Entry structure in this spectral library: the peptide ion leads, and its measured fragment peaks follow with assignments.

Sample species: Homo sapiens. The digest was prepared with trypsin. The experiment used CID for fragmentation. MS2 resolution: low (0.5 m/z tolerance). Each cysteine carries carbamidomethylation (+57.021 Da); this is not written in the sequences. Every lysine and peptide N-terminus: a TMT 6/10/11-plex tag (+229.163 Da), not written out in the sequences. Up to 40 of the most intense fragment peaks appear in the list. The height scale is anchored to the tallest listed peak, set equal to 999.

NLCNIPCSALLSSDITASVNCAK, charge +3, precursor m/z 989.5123
376.3 | 164 y1; 447.4 | 90 y2; 607.4 | 94 y3; 621.6 | 83; 687.0 | 117 b10²⁺;
721.4 | 639 y4; 722.4 | 232 y4 M+1; 743.6 | 153 b11²⁺; 787.2 | 89 b12²⁺; 820.5 | 164 y5;
821.5 | 102 y5 M+1; 844.5 | 999 b5; 845.5 | 419 b5 M+1; 846.4 | 82; 888.2 | 82 b14²⁺;
907.5 | 498 y6; 908.5 | 216 y6 M+1; 931.4 | 165; 932.4 | 72; 944.8 | 234 b15²⁺;
945.5 | 78; 978.3 | 222; 1021.7 | 585 b17-H2O²⁺; 1022.5 | 292; 1044.5 | 75;
1062.6 | 86; 1065.7 | 88; 1074.3 | 74 b18²⁺; 1079.6 | 183 y8; 1080.6 | 102 y8 M+1;
1114.8 | 292 b19-H2O²⁺; 1115.6 | 182; 1250.9 | 74; 1260.9 | 322 b21²⁺; 1261.7 | 200;
1296.4 | 122 b22²⁺; 1297.1 | 85; 1372.6 | 77 b10; 1485.7 | 157 b11; 1486.7 | 146 b11 M+1
How sure: 99%

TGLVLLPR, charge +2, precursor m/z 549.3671
230.1 | 446; 255.2 | 359; 272.1 | 131 y2; 301.3 | 216; 329.2 | 328;
400.3 | 139; 498.5 | 119 y4; 501.4 | 148 b3; 512.4 | 97; 527.5 | 346;
528.5 | 161; 529.4 | 188; 531.4 | 151; 534.7 | 98; 540.6 | 451 prec-H2O²⁺;
543.7 | 108; 560.3 | 121; 600.4 | 338 b4; 617.1 | 105; 635.5 | 181;
698.5 | 236; 709.8 | 368; 710.5 | 144 y6; 712.5 | 105; 713.5 | 873 b5;
714.5 | 291 b5 M+1; 767.9 | 95; 769.5 | 999; 770.5 | 397; 826.6 | 799 b6;
827.5 | 260 b6 M+1; 868.5 | 231; 869.5 | 122; 939.5 | 182; 940.6 | 487;
941.6 | 439; 942.6 | 406; 943.6 | 445; 944.6 | 124; 946.1 | 193
How sure: 99%

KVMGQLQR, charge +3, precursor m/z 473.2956
175.1 | 109 y1; 230.2 | 85; 280.1 | 99; 294.3 | 104 b1²⁺; 304.2 | 351;
305.1 | 46; 329.7 | 83; 343.9 | 102 b2²⁺; 395.2 | 52; 409.4 | 120 b3²⁺;
437.8 | 76 b4²⁺; 446.5 | 58; 451.6 | 52; 455.3 | 72; 456.2 | 71;
458.4 | 63; 462.0 | 65; 464.5 | 98; 467.6 | 187 prec-H2O³⁺; 488.1 | 103;
501.7 | 340 b5²⁺; 502.4 | 260; 544.4 | 92 y4; 549.6 | 42; 558.5 | 372 b6²⁺;
559.4 | 67; 567.0 | 142; 583.9 | 61; 595.1 | 93; 601.4 | 77 y5;
608.3 | 67; 622.6 | 553 b7²⁺; 623.5 | 69; 630.7 | 534; 631.5 | 999;
632.5 | 739; 642.4 | 506; 643.4 | 133; 732.3 | 69 y6; 831.4 | 52 y7
How sure: 99%

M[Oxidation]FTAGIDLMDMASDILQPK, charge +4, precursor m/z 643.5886
376.3 | 115 y1; 377.3 | 95; 433.6 | 108; 434.4 | 91; 473.4 | 999 y2;
474.3 | 254 y2 M+1; 475.2 | 107; 491.4 | 82; 548.0 | 476 b8²⁺; 548.9 | 149;
551.0 | 163 y8²⁺; 601.4 | 114 y3; 613.7 | 309 b9²⁺; 614.5 | 83; 616.5 | 116 y9²⁺;
617.3 | 121; 623.3 | 127; 625.5 | 113 b3; 626.4 | 354; 628.4 | 128;
635.1 | 238; 657.9 | 131; 671.0 | 143 b10²⁺; 673.9 | 347 y10²⁺; 696.1 | 84;
700.4 | 153; 732.9 | 111; 736.5 | 164 b11²⁺; 739.6 | 307 y11²⁺; 740.4 | 125;
753.4 | 95 b5; 772.0 | 400 b12²⁺; 773.0 | 141; 815.5 | 222 b13²⁺; 866.4 | 118 b6;
874.3 | 136; 929.6 | 197 b15²⁺ or y15-H2O²⁺; 930.5 | 124; 981.5 | 107 b7; 986.2 | 111 b16²⁺
How sure: 99%

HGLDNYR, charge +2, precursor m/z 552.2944
175.2 | 58 y1; 230.2 | 147; 339.3 | 77 a1; 345.3 | 65; 367.3 | 156 b1;
383.8 | 147 b5²⁺; 435.2 | 57 y3-NH3; 437.7 | 69; 451.5 | 129; 452.3 | 841 y3;
453.2 | 167 y3 M+1; 465.3 | 75 b6²⁺; 488.4 | 75; 503.5 | 55; 506.4 | 59;
530.1 | 88; 531.0 | 74; 534.4 | 470; 535.2 | 147; 536.0 | 56;
537.3 | 95 b3; 543.5 | 435 prec-H2O²⁺; 544.2 | 97; 652.4 | 999 b4; 653.4 | 271 b4 M+1;
737.4 | 315 y6; 738.3 | 118 y6 M+1; 759.5 | 68; 766.4 | 140 b5; 767.3 | 55 b5 M+1;
874.5 | 165; 875.5 | 75; 929.4 | 155 b6; 930.4 | 69 b6 M+1; 945.4 | 78;
946.5 | 253; 947.4 | 222; 948.4 | 180; 949.5 | 193; 950.4 | 56
How sure: 95%